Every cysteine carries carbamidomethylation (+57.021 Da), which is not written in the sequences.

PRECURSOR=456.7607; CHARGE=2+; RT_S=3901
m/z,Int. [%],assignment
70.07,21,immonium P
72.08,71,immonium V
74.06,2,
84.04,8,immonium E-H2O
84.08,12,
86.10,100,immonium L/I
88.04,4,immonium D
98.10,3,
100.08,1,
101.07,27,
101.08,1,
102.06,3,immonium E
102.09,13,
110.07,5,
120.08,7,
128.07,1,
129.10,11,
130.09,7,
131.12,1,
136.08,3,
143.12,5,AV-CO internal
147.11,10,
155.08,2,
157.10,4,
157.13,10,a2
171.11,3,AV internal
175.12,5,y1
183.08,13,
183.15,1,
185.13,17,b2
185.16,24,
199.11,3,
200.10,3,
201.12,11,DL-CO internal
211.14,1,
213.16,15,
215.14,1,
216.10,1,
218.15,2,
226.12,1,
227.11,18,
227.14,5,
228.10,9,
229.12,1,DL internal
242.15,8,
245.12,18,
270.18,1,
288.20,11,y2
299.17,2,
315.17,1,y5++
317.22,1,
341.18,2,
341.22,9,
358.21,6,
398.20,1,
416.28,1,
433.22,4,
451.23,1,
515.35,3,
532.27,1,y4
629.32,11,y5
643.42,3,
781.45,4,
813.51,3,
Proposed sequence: LAVPEDLR - 98%
PTMs: none
Elemental formula: C40H69N11O13
Calculated mass: 911.5076 Da
Error: -0.9 ppm
Matched intensity: 50%
Protein: Fragile X mental retardation-like protein (FMR1, B6CVD8)
Position in protein: 131-138
Protein's organism: Taeniopygia guttata
Observed mass: 911.507 Da
Stretches of unproven order: L1-A2, E5-D6
Likely also present: VGLQVVAVK/2 at m/z 456.80, with y1 147.11, b2 157.10, b3 270.18, y3 317.22, y4 416.28, y5 515.35, y6 643.42, y8 813.51

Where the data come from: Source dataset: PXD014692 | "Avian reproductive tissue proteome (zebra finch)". The biological material was derived from Taeniopygia guttata. Experimental condition: run type: fraction series; extract: RIPA buffer protein extract, SDS-PAGE in-gel tryptic digest. The digesting enzyme was trypsin. Instrument: Q Exactive; fragmentation: HCD.